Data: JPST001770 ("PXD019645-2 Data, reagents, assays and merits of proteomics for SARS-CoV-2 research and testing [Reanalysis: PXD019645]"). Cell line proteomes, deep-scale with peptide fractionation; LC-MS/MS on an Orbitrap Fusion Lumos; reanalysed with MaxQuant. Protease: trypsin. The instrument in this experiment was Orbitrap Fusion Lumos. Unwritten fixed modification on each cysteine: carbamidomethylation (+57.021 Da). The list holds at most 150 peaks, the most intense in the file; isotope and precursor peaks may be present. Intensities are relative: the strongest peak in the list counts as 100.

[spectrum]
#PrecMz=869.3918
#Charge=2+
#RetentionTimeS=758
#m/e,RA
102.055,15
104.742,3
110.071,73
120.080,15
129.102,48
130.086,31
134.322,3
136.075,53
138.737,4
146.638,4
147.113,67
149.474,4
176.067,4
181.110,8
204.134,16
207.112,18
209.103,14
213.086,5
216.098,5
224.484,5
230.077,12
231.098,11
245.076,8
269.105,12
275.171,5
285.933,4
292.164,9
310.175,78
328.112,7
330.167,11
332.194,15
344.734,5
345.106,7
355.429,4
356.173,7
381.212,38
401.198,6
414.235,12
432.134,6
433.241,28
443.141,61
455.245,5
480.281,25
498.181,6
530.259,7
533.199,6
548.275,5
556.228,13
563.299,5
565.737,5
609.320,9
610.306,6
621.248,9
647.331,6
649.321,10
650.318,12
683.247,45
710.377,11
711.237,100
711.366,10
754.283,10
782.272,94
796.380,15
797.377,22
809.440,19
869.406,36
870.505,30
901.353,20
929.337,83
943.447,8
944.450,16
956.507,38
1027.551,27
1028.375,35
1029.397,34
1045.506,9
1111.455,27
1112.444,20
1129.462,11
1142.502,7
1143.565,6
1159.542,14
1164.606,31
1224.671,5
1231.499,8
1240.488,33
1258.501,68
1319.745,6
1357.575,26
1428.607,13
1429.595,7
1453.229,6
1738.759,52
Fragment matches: y1 147.113, y2 310.175, y3 381.212, y4 480.281, y5 609.320, y6 710.377, y7 809.440, y8 956.507, y9 1027.551, y10 1164.606, b3 328.112, b4 443.141, b6 711.237, b7 782.272, b8 929.337, b10 1129.462, b11 1258.501, b12 1357.575, b13 1428.607, y1-18 129.102, y1-17 130.086, y2-18 292.164, b10-18 1111.455, b10-17 1112.444, b10-18(2+) 556.228, b11-18 1240.488, b11-17(2+) 621.248, a6 683.247, a7 754.283, a8 901.353, internal HA-28 181.110, internal HA 209.103, internal TE-18 213.086, internal TE 231.098, internal ED 245.076, internal MH 269.105, internal VTE 330.167, internal HAF 356.173, imm. E 102.055, imm. H 110.071, imm. F 120.080, imm. Y 136.075
Sequence: (-17.03)-QSEDMHAFVTEVAYK
ID confidence: confident
Chemical formula: C77H112N18O26S | Theoretical neutral mass: 1736.7716 Da | Mass error: -1.5 ppm | Explained intensity: 70% | Bonds covered: 12 of 14 | Order taken from the database: Q1-E3